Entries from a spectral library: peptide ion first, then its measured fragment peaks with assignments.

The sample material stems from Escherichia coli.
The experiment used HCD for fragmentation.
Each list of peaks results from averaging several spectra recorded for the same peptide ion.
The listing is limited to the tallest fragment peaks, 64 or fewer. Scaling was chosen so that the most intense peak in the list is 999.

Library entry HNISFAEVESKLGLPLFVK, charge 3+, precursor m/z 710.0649
• 101.0717,118
• 102.0553,222 Imm-E
• 103.0756,130
• 110.0716,999 Imm-H
• 120.0810,459 Imm-F
• 129.1024,960 y1-H2O
• 130.0868,129 y1-NH3
• 133.0854,110
• 134.9927,80
• 136.0756,235
• 147.1013,129
• 147.1127,359 y1
• 175.1197,118
• 177.1112,84
• 185.1648,131
• 201.1217,95 int. IS
• 216.1351,311 int. SK
• 228.1355,143 int. NI
• 246.1806,216 y2
• 252.1095,519 b2
• 297.1590,75
• 303.4031,126
• 303.4449,660
• 347.1847,145 b3-H2O
• 358.2141,83 int. PLF
• 365.1912,149 b3
• 393.2492,145 y3
• 452.2217,81 b4
• 551.3507,102 y10^2
• 599.2871,118 b5
• 603.3861,348 y5
• 665.4070,76 y12^2
• 670.3376,220 b6
• 683.3784,79
• 694.4764,84
• 704.3873,132 prec-NH3^3
• 705.0455,90
• 707.3668,123
• 763.3979,192 b14^2
• 773.4956,525 y7
• 799.3719,533 b7
• 825.3983,112
• 868.4598,119 b16^2
• 870.4518,75 a8
• 882.4944,117 y16^2
• 886.5807,474 y8
• 898.4365,292 b8
• 928.7090,85
• 928.9412,78
• 929.1909,99
• 939.0401,103 y17^2
• 957.2148,86
• 957.4507,85
• 962.4769,102
• 996.0482,172 y18^2
• 1000.6398,104
• 1002.5175,93
• 1014.6675,88 y9
• 1027.4790,290 b9
• 1050.5067,82
• 1101.7024,177 y10
• 1114.5096,144 b10
• 1211.5961,85
• 1230.7487,103 y11
Certainty: firm

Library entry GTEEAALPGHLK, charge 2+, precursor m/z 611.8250
• 101.0712,79
• 102.0553,180 Imm-E
• 110.0716,266 Imm-H
• 113.0711,85
• 120.0809,117
• 129.1024,310 y1-H2O
• 130.0863,116 y1-NH3
• 131.0814,106 a2
• 136.0757,199
• 141.0659,199 b2-H2O
• 147.1129,190 y1
• 159.0765,173 b2
• 171.1128,82
• 175.1193,210
• 178.0534,171
• 210.0254,146
• 231.0978,72 int. TE
• 241.0815,62 int. EE-H2O
• 259.0928,117 int. EE
• 260.1969,56 y2
• 270.1083,223 b3-H2O
• 288.1188,72 b3
• 292.1403,80 int. PGH
• 303.4503,122
• 312.1187,75 int. EEA-H2O
• 330.1293,71 int. EEA
• 355.0700,82
• 357.0689,63
• 383.1556,73
• 397.2559,58 y3
• 399.1499,69 b4-H2O
• 417.1620,67 b4
• 470.1882,74 b5-H2O
• 533.3183,59
• 541.2253,90 b6-H2O
• 551.3305,999 y5
• 559.2352,64 b6
• 594.2690,144
• 602.2872,88
• 602.7998,103
• 664.4161,262 y6
• 735.4531,382 y7
• 806.4886,377 y8
• 935.5291,195 y9
• 1064.5695,72 y10
Certainty: firm

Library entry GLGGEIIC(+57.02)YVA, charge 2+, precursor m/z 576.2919
• 84.0451,77 Imm-E-H2O
• 84.0815,107
• 86.0971,999 Imm-L/I
• 90.0556,99 y1
• 102.0555,81 Imm-E
• 104.0534,39
• 110.0717,53
• 120.0811,116
• 129.1025,207
• 133.0432,145 Imm-C(cam)
• 136.0758,760 Imm-Y
• 143.1180,311 a2
• 171.1129,134 b2
• 173.1287,41
• 175.1191,70
• 183.1493,59
• 185.1651,39
• 189.1234,135 y2
• 199.1806,129 int. II-CO
• 201.1234,102
• 211.1443,47
• 215.1393,62 int. EI-CO
• 227.1755,78 int. II
• 235.1440,87 int. YV-CO
• 243.1339,74 int. EI
• 244.0929,56 int. GGE
• 263.1032,37
• 263.1388,47 int. YV
• 274.1230,64 int. IC(+57.02)
• 296.1065,107 int. C(+57.02)Y-CO
• 300.1553,34 int. GEI
• 324.1013,109 int. C(+57.02)Y
• 374.1348,49
• 386.2047,36 a5
• 392.1456,37
• 396.1875,40 b5-H2O
• 414.1978,70 b5
• 423.1699,66 int. C(+57.02)YV
• 437.1853,46 int. IC(+57.02)Y
• 492.7901,71
• 499.2827,58 a6
• 509.2724,42 b6-H2O
• 527.2827,120 b6
• 582.3254,50
• 596.3023,42
• 600.3363,54
• 612.3722,33 a7
• 640.3672,87 b7
• 642.3098,45
• 661.3520,47
• 687.3112,62
• 699.4042,59
• 709.3894,33
• 713.3490,72
• 737.2916,35
• 772.4023,36 a8
• 774.4363,63
• 782.3865,38 b8-H2O
• 800.3970,117 b8
• 850.3751,72
• 883.4565,51
• 945.4478,35 b9-H2O
• 963.4590,50 b9
• 984.5730,139
Certainty: firm

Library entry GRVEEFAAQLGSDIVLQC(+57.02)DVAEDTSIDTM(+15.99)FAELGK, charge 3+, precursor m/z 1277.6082
• 101.0712,177 Imm-Q
• 102.1681,167
• 120.0813,207 Imm-F
• 129.1019,223 y1-H2O
• 131.2557,189
• 147.1142,190 y1
• 175.1187,276
• 204.1346,620 y2
• 241.4398,173
• 261.1250,209
• 303.3082,999
• 303.3515,616
• 313.5294,196
• 317.2187,632 y3
• 374.2090,396
• 446.2617,359 y4
• 449.5412,209
• 507.6073,187
• 517.2971,296 y5
• 571.2908,213 b5
• 599.2401,236
• 653.9218,200
• 664.3622,387 y6
• 680.8226,374 b13^2
• 718.3517,302 b6
• 737.3657,276 b14^2
• 789.3867,408 b7
• 860.4253,416 b8
• 963.4724,321 y9-CH4SO
• 964.4566,251
• 988.4798,702 b9
• 1027.4713,771 y9
• 1102.5667,242
• 1140.5569,347 y10
• 1158.5704,233 b11
• 1227.5874,345 y11
• 1245.6187,271 b12
• 1269.1077,398
• 1271.6477,335
• 1272.6495,489
• 1328.6329,469 y12
• 1360.6354,423 b13
• 1443.6686,435 y13
• 1473.7378,381 b14
• 1482.4492,214
• 1572.7487,690
• 1643.7500,286 y15
• 3469.0872,252
Certainty: firm